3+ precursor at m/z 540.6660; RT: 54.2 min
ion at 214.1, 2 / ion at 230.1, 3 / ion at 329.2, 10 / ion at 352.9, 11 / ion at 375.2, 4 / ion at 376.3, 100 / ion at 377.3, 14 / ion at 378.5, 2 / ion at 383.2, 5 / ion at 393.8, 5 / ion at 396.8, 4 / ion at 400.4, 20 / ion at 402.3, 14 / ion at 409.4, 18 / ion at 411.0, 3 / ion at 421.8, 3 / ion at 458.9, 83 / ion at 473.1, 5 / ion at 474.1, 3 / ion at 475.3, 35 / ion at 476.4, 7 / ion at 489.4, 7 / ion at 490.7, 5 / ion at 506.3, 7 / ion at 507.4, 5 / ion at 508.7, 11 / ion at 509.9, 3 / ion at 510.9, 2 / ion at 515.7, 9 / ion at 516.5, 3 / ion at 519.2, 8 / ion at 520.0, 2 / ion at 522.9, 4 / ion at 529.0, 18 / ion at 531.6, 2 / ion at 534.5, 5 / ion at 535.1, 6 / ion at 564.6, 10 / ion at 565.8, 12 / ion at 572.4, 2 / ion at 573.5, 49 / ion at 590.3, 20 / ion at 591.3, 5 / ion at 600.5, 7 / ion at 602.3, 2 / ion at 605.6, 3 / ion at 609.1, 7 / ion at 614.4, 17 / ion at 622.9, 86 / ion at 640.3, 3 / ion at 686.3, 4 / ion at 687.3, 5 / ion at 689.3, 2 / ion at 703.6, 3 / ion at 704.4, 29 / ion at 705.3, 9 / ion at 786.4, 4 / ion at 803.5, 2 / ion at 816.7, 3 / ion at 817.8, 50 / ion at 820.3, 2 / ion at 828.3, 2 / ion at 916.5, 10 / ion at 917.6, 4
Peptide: [+229.1629]-YLPSIINDVK[+229.1629]
Probability correct: 65%
Also possible: [+229.1629]-YLPTIVNDVK[+229.1629] (25%)
Precursor neutral mass: 1618.976 Da
Peak labels (top candidate):
mz,ion
376.3,y1
622.9,b9 2+
458.9,b6 2+
573.5,b8 2+
475.3,y2
704.4,y4
400.4,y5-H2O 2+
590.3,y3
409.4,y5 2+
614.4,y9 2+
377.3,y1 isotope
402.3,b5 2+
352.9,y4 2+
916.5,b6
705.3,y4 isotope
515.7,b7 2+
506.3,b2
476.4,y2 isotope
687.3,y4-NH3
591.3,y3 isotope
917.6,b6 isotope
572.4,y3-H2O
803.5,b5

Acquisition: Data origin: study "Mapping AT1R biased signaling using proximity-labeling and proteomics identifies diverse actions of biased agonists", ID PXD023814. Taxon: Homo sapiens. Experimental condition: material: cells (streptavidin-enriched proximity-labeled proteins); genotype: doxycycline-inducible AT1R-APEX overexpression; extract: biotin-streptavidin enrichment; method: TMT multiplexed labeling, Orbitrap. The proteins underwent trypsin digestion. Dissociation method: CID. The fragment scans are low resolution (about ±0.5 m/z).